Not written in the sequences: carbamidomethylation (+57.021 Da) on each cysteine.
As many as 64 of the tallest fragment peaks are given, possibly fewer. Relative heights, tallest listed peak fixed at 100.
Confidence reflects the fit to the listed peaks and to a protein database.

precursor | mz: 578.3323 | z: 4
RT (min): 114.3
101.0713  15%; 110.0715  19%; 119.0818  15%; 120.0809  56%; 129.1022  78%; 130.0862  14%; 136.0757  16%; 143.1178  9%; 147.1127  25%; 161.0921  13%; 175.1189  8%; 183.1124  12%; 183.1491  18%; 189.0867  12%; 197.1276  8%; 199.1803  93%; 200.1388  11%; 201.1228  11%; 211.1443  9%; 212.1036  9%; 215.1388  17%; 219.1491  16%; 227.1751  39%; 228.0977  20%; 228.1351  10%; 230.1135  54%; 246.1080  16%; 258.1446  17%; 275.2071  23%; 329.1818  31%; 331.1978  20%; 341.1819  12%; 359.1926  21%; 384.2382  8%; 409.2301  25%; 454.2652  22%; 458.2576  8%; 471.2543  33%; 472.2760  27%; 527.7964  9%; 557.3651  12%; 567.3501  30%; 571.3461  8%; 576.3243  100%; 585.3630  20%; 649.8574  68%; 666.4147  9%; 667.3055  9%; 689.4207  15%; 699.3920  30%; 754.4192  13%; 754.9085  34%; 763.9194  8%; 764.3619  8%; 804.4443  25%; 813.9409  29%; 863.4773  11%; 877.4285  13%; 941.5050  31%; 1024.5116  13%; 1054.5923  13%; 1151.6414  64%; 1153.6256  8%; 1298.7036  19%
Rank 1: LLTSGIVTQVFPLHDTEALKK, 0.99
PTMs: none
Calculated mass: 2309.2995 Da
Precursor error: +0.3 ppm
Matched intensity: 87%
Backbone bonds with an ion: 13 of 20
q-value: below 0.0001
Protein: Anoctamin-10 (Ano10, Q8BH79)
Neutral mass: 2309.300 Da
Residues the ladder does not order: T3-G5, T8-Q9, T16-L19
Peak annotations: 101.0713 is imm. Q | 110.0715 is imm. H | 120.0809 is imm. F | 129.1022 is y1-H2O+ | 130.0862 is y1-NH3+ | 147.1127 is y1+ | 161.0921 is internal-TS-CO | 183.1124 is internal-VT-H2O | 183.1491 is internal-PL-CO | 189.0867 is internal-TS | 197.1276 is internal-LT-H2O | 199.1803 is a2+ | 200.1388 is internal-QV-CO | 201.1228 is internal-VT | 211.1443 is internal-PL | 212.1036 is internal-TQ-H2O | 215.1388 is internal-LT | 227.1751 is b2+ | 228.0977 is internal-TSG-H2O | 228.1351 is internal-QV | 230.1135 is internal-TQ | 246.1080 is internal-TSG | 258.1446 is internal-SGI | 275.2071 is y2+ | 329.1818 is internal-VTQ | 359.1926 is internal-LTSG | 454.2652 is b5-H2O+ | 471.2543 is y8++ | 472.2760 is b5+ | 527.7964 is y9++ | 557.3651 is a6+ | 567.3501 is b6-H2O+ | 571.3461 is y5-NH3+ | 576.3243 is y10++ | 585.3630 is b6+ | 649.8574 is y11++ | 666.4147 is b7-H2O+ | 689.4207 is y6+ | 699.3920 is y12++ | 754.4192 is y13-H2O++ | 754.9085 is y13-NH3++ | 804.4443 is y7+ | 813.9409 is y14++ | 863.4773 is y15++ | 941.5050 is y8+ | 1054.5923 is y9+ | 1151.6414 is y10+ | 1298.7036 is y11+

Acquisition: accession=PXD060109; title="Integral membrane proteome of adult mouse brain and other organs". The specimen is from Mus musculus. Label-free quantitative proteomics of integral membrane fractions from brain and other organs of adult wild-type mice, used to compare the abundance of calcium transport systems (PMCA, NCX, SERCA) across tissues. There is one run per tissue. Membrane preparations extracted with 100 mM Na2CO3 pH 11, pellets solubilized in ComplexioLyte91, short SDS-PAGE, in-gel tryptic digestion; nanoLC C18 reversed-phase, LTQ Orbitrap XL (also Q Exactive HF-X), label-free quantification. Recorded for this sample: genotype: wild type; material: bladder; extract: integral membrane fraction (carbonate-extracted); time: adult. Digestion was done with trypsin.